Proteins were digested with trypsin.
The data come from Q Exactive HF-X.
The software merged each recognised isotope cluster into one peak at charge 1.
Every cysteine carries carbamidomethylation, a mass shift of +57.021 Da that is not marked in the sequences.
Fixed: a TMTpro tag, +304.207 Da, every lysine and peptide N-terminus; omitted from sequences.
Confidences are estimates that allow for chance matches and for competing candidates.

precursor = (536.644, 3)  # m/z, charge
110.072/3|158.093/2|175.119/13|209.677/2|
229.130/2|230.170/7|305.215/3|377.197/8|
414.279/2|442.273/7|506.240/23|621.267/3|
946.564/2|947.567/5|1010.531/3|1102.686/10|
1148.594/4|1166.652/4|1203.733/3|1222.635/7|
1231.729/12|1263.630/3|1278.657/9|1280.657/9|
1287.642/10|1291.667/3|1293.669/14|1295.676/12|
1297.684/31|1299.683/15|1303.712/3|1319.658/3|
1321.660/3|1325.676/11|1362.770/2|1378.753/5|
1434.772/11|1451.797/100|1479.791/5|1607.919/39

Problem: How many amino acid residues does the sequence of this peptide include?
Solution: Its length is 8 residues.

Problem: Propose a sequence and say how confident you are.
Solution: HLKDEMAR
Estimated confidence: 99%

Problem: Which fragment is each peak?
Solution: {"110.072": "immonium H", "158.093": "y1-NH3", "175.119": "y1", "229.130": "y2-NH3", "305.215": "tag ion", "377.197": "y3", "414.279": "a1", "442.273": "b1", "506.240": "y4", "621.267": "y5", "1102.686": "b4", "1166.652": "y7", "1203.733": "a5", "1231.729": "b5", "1362.770": "b6", "1607.919": "parent"}

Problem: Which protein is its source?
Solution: Desmin (DES, A0A9F2KTA2), residues 365 to 372.

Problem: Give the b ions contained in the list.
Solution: b1, b4, b5 and b6.

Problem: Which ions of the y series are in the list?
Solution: y1, y3, y4, y5 and y7.

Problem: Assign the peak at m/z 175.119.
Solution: m/z 175.119 is labelled y1, which refers to the last residue (R), charge 1+.